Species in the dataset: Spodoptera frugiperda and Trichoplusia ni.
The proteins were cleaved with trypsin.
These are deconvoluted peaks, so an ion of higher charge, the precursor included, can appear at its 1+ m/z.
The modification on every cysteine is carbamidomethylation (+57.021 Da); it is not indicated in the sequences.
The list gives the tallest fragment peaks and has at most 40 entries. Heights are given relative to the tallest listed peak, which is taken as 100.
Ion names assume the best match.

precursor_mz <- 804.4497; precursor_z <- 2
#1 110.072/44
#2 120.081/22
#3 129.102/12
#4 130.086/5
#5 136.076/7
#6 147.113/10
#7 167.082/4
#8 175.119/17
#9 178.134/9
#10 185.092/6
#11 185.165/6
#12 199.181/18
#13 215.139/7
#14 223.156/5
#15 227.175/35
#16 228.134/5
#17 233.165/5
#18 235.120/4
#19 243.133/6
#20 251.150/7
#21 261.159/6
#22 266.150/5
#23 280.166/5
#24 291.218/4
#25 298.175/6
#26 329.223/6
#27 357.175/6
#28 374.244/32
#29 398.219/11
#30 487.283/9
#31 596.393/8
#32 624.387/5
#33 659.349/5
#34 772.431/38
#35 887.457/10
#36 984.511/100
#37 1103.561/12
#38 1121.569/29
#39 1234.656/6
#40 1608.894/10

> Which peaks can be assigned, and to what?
[(175.12, "y1 +R"), (659.35, "y7"), (772.43, "y8 +L"), (887.46, "y9 +D"), (984.51, "y10 +P"), (1121.57, "y11 +H"), (1234.66, "y12 +L"), (227.18, "b2 +II"), (374.24, "b3 +F"), (624.39, "b5 +LH"), (1103.56, "y11-18"), (199.18, "a2"), (596.39, "a5"), (223.16, "int. LH-28"), (228.13, "int. GIG"), (233.17, "int. IF-28"), (235.12, "int. HP"), (251.15, "int. LH"), (261.16, "int. IF"), (398.22, "int. FLH"), (110.07, "H immonium"), (120.08, "F immonium")]

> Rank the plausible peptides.
IIFLHPDLGIGGAER (very high, 99%)

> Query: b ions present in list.
b2, b3 and b5.

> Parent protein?
Alpha-1,3/1,6-mannosyltransferase ALG2 (LOC118278149, A0A2H1X0I7, Spodoptera frugiperda), residues 4 to 18 (other genes whose proteins hold it: 1).